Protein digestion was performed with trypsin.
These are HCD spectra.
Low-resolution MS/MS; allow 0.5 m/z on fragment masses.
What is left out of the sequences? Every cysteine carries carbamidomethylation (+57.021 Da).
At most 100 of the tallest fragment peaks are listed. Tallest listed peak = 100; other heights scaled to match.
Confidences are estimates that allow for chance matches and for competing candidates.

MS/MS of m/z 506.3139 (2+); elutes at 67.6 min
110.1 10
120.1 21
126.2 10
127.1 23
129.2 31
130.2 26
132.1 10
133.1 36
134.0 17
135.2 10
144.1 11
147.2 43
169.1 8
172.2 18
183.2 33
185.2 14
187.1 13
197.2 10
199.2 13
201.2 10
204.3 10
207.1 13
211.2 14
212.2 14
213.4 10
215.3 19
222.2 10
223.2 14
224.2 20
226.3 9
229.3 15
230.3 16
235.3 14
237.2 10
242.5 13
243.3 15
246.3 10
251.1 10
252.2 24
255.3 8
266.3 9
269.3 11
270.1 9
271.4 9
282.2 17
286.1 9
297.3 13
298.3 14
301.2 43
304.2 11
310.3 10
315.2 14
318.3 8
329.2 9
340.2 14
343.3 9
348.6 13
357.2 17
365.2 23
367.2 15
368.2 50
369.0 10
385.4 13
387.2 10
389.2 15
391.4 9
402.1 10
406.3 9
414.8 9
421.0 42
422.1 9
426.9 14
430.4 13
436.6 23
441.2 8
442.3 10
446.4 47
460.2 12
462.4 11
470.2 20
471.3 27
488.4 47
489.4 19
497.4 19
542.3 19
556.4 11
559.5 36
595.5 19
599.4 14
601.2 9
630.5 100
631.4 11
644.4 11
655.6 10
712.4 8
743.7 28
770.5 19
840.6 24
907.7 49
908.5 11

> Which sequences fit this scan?
NGPLAISLVK, 0.99

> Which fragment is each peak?
630.5 is y6, 446.4 is y4, 147.2 is y1, 421.0 is y8²⁺, 559.5 is y5, 129.2 is y1-H2O, 743.7 is y7, 840.6 is y8, 252.2 is b3-NH3, 365.2 is b4-NH3, 497.4 is precursor-H2O²⁺, 172.2 is b2, 229.3 is y2-NH3, 144.1 is a2, 631.4 is y6 isotope, 269.3 is b3, 251.1 is b3-H2O, 246.3 is y2